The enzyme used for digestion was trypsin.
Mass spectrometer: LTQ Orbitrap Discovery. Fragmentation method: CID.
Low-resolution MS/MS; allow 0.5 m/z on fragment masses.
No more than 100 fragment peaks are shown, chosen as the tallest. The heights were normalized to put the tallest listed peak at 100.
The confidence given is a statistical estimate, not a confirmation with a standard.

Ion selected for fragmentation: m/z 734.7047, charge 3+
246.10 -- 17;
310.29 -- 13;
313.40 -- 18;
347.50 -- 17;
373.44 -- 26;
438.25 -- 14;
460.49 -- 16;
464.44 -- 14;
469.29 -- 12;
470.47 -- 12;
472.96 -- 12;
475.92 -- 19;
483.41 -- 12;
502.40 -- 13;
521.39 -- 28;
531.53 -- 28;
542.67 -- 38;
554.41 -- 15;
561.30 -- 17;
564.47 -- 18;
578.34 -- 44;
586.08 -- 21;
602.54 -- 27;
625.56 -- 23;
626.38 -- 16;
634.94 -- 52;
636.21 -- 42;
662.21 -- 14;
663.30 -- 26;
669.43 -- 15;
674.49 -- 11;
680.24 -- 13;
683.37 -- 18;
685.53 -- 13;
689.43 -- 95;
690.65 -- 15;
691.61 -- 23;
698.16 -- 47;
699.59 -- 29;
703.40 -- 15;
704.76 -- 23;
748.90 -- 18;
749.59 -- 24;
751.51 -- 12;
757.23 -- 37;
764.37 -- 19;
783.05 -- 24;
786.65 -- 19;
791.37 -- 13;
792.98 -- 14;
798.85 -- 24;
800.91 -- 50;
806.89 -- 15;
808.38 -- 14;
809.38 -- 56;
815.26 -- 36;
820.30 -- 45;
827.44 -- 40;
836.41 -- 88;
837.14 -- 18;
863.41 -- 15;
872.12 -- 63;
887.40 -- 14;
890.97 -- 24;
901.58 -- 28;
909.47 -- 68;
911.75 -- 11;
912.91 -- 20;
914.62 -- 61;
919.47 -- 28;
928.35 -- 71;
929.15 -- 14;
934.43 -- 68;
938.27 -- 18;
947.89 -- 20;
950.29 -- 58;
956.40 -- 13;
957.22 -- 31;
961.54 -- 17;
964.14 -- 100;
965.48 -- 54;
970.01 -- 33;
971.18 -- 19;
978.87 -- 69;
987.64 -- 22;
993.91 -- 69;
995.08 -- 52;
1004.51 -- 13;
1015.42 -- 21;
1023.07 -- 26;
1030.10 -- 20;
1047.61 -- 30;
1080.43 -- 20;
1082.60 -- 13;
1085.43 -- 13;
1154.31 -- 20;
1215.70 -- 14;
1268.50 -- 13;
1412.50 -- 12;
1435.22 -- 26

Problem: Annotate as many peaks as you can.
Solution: 246.10 (y2); 689.43 (y7); 820.30 (y8); 934.43 (y9); 1047.61 (y10); 950.29 (y17++); 809.38 (b6); 956.40 (b7); 542.67 (b8++); 578.34 (b9++); 1268.50 (b10); 634.94 (b10++); 757.23 (b12++); 800.91 (b13++); 836.41 (b14++); 872.12 (b15++); 928.35 (b16++); 978.87 (b17++); 791.37 (b6-H2O)

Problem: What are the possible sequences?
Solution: FRYNEVM(ox)QALNMSAALTAR
How sure: very high

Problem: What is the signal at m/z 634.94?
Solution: m/z 634.94 is b10++: the first 10 residues (FRYNEVMQAL), charge 2+.